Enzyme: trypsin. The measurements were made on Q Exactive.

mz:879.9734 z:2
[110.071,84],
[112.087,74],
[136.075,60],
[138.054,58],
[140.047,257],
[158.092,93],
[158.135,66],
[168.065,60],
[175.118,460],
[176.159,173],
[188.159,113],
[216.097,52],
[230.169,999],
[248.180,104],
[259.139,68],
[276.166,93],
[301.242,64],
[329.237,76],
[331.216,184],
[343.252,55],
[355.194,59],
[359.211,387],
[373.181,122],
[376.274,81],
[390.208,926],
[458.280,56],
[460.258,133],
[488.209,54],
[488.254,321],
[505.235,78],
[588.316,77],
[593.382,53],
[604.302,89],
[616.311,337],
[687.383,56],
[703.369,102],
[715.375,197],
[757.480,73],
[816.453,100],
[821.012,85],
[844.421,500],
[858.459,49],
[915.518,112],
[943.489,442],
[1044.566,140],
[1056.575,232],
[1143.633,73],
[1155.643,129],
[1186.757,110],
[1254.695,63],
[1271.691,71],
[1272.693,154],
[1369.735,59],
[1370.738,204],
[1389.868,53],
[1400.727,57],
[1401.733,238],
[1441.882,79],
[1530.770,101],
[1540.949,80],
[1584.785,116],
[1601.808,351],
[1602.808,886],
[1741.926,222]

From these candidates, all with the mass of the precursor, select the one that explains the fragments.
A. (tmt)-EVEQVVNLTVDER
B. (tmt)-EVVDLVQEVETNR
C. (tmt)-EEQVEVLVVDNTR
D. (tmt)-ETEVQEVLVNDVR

The answer is C. Matched b and y ions by option: 6 for A, 6 for B, 21 for C and 5 for D.

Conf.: confident, 99%
Identified fragments:
175.118  y(1)
276.166  y(2)
390.208  y(3)
505.235  y(4)
604.302  y(5)
703.369  y(6)
816.453  y(7)
915.518  y(8)
1044.566  y(9)
1143.633  y(10)
1271.691  y(11)
1400.727  y(12)
359.211  b(1)
488.254  b(2)
616.311  b(3)
715.375  b(4)
844.421  b(5)
943.489  b(6)
1056.575  b(7)
1155.643  b(8)
1369.735  b(10)
158.092  y(1)-17
259.139  y(2)-17
373.181  y(3)-17
488.209  y(4)-17
331.216  a(1)
460.258  a(2)
588.316  a(3)
687.383  a(4)
216.097  int(NT)
112.087  imm R-17
230.169  intact tag